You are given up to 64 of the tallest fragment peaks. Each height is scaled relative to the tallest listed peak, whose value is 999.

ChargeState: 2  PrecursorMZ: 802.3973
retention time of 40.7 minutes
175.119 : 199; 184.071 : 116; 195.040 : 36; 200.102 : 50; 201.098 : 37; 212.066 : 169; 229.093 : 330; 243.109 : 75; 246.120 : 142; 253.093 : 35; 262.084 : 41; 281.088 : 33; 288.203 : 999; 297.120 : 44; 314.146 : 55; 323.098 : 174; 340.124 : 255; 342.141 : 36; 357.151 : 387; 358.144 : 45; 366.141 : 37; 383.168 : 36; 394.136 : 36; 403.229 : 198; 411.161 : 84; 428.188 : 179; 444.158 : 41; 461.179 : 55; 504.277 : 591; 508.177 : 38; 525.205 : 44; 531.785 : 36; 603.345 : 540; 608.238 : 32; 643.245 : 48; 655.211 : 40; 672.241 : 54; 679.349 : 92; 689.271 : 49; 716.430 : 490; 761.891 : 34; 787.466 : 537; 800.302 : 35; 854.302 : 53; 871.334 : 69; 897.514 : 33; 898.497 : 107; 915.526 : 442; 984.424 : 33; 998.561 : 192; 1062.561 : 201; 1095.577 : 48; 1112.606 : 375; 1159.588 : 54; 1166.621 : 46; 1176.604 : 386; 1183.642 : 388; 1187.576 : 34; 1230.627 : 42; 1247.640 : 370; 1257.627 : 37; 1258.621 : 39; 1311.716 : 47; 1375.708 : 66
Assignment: NNQANM[Oxidation]QALVTDLR
Confidence: confident, 99%
Mods: oxidation on M6; Elemental formula: C64H110N22O24S; Error: +1.0 ppm; Cleavages seen: 12 of 13; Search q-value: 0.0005; Source protein: Propionyl CoA carboxylase beta subunit (lpg1827, Q5ZUH1); Neutral mass: 1602.780 Da
Fragment ions:
m/z 288.20: y2
m/z 504.28: y4
m/z 603.35: y5
m/z 787.47: y7
m/z 716.43: y6
m/z 915.53: y8
m/z 1183.64: y11-CH4SO
m/z 357.15: b3
m/z 1176.60: y10
m/z 1112.61: y10-CH4SO
m/z 1247.64: y11
m/z 229.09: b2
m/z 340.12: b3-NH3
m/z 1062.56: y9
m/z 175.12: y1
m/z 403.23: y3
m/z 998.56: y9-CH4SO
m/z 428.19: b4
m/z 212.07: b2-NH3
m/z 898.50: y8-NH3
m/z 679.35: y12-H2O++
m/z 411.16: b4-NH3
m/z 243.11: int NQ
m/z 871.33: b8-NH3
m/z 1375.71: y12
m/z 461.18: int QANM[Oxidation]
m/z 314.15: int NQA
m/z 672.24: b6-NH3
m/z 200.10: int QA
m/z 689.27: b6
m/z 525.21: b5-NH3
m/z 262.08: int NM[Oxidation]
m/z 201.10: a2
m/z 531.79: y9++
m/z 800.30: b7-NH3
m/z 984.42: b9-NH3
m/z 897.51: y8-H2O

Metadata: Species listed for the study: Legionella pneumophila subsp. pneumophila and Legionella pneumophila subsp. pneumophila str. Philadelphia 1. Sample conditions: strain: Philadelphia 1 (ATCC 33152); extract: StrepXT affinity purification, SDS-PAGE gel band. Enzymatic digestion was performed using trypsin. Instrument = Orbitrap Exploris 240.